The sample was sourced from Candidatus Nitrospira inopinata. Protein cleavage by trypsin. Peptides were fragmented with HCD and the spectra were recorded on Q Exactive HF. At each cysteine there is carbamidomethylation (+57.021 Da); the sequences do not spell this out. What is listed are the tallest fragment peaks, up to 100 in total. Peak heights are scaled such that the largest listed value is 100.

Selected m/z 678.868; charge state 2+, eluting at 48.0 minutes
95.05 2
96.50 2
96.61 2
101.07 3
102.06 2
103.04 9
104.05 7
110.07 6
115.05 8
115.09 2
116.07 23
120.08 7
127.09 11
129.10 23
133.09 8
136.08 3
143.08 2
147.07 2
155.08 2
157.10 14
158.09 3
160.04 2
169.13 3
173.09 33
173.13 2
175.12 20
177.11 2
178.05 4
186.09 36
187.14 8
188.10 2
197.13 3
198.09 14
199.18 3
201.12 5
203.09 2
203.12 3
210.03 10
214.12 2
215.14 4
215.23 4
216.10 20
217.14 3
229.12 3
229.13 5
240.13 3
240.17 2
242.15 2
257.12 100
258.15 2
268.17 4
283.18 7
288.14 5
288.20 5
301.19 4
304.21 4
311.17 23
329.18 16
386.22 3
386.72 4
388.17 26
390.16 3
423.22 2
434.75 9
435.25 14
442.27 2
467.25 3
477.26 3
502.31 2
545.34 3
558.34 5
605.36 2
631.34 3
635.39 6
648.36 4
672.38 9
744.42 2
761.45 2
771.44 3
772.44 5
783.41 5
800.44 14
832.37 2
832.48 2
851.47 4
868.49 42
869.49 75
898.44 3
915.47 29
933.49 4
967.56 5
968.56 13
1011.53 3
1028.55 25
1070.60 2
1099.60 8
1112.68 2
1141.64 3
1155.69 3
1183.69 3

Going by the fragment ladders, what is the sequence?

Precursor (2+) at m/z 678.868: neutral mass 1355.721 Da.

With water plus a proton (19.018) as the starting point, the y ladder from the C-terminus reads:
y1 175.12: +156.10 = R
y2 288.20: +113.08 = L/I
y ion 558.34: +270.14 = maybe N + R; order not shown
y ion 672.38: +114.04 = N
y ion 800.44: +128.06 = Q
y ion 915.47: +115.03 = D
y ion 1028.55: +113.08 = L/I
y ion 1141.64: +113.09 = L/I
Gap from the last y ion to MH+: 215.09 = maybe N + T, or Q + S; order not shown

The b-ion series, read from the N-terminus, with a start of 1.007 (one proton):
b ion 115.05: +114.04 = tentatively N, or G + G
b ion 216.10: +101.05 = T
b ion 329.18: +113.08 = L/I
b ion 442.27: +113.09 = L/I

Reading, N- to C-terminus: [114.04]TLLDQN[270.14]LR (unresolved stretches are given as masses). Read L as L or I.

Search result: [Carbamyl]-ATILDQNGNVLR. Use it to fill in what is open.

[Carbamyl]-A weighs 114.043, for the gap of 114.04.
GNV weighs 270.133, for the gap of 270.14.
Its calculated mass is 1355.716 Da, and the precursor gives 1355.721.

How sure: very likely
Assigned peaks: 101.07 imm(Q) | 115.05 b1 | 158.09 y1-17 | 175.12 y1 | 188.10 a2 | 198.09 b2-18 | 216.10 b2 | 288.20 y2 | 301.19 a3 | 311.17 b3-18 | 329.18 b3 | 442.27 b4 | 558.34 y5 | 672.38 y6 | 783.41 y7-17 | 800.44 y7 | 898.44 y8-17 | 915.47 y8 | 1011.53 y9-17 | 1028.55 y9 | 1141.64 y10